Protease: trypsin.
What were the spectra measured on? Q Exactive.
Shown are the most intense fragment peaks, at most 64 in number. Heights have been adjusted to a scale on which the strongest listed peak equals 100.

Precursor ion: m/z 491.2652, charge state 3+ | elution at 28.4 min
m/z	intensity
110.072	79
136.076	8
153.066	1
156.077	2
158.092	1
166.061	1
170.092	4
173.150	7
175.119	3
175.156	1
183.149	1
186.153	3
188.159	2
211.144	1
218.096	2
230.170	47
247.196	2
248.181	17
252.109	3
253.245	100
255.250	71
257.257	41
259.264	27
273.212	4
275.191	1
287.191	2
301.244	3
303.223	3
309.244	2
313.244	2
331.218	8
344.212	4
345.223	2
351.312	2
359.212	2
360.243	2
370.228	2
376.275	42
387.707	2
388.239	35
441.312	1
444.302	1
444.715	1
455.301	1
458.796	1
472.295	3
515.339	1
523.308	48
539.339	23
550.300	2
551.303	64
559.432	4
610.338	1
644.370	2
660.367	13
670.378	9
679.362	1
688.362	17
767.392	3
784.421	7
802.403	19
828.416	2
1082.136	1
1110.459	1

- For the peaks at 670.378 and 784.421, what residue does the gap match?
  The match is asparagine (N): gap 114.043, residue mass 114.043.

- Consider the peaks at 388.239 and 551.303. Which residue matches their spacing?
  The gap amounts to 163.064; the matching residue is tyrosine (Y) at residue mass 163.063.

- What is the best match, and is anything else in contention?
  (tmt)-TGYHNMYK(tmt) (99%)

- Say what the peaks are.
  110.072 is immonium H, 136.076 is immonium Y, 230.170 is tag ion, 252.109 is int HN, 303.223 is a1, 331.218 is b1, 360.243 is a2, 370.228 is b2-H2O, 376.275 is y1, 388.239 is b2, 523.308 is a3, 539.339 is y2, 551.303 is b3, 660.367 is a4, 670.378 is y3, 688.362 is b4, 767.392 is y4-NH3, 784.421 is y4, 802.403 is b5